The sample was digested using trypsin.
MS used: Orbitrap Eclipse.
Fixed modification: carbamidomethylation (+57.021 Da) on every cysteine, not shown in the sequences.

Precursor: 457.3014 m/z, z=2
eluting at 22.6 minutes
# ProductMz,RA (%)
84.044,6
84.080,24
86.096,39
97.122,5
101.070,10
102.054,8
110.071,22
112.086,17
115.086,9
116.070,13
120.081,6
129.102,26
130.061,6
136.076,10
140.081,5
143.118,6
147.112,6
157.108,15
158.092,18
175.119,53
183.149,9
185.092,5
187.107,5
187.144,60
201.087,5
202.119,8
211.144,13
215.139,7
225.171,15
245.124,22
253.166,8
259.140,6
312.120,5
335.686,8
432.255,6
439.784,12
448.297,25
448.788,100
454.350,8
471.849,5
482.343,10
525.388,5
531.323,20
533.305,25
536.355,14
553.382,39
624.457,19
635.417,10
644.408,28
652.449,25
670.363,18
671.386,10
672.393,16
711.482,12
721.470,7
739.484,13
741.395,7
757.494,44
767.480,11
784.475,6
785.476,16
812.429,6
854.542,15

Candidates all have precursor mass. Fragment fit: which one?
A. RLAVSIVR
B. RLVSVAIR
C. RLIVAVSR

It is C, RLIVAVSR. Match counts for b and y ions: 4 for A, 4 for B and 9 for C.

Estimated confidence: 99%
Fragment ions:
m/z 175.119: y1
m/z 432.255: y4
m/z 531.323: y5
m/z 644.408: y6
m/z 757.494: y7
m/z 482.343: b4
m/z 553.382: b5
m/z 652.449: b6
m/z 739.484: b7
m/z 157.108: y1-H2O
m/z 158.092: y1-NH3
m/z 245.124: y2-NH3
m/z 253.166: b2-NH3
m/z 536.355: b5-NH3
m/z 635.417: b6-NH3
m/z 721.470: b7-H2O
m/z 454.350: a4
m/z 525.388: a5
m/z 624.457: a6
m/z 711.482: a7
m/z 448.297: precursor-H2O++
m/z 448.788: precursor-NH3++
m/z 187.107: internal VS
m/z 86.096: imm(L/I)
m/z 112.086: imm(R-NH3)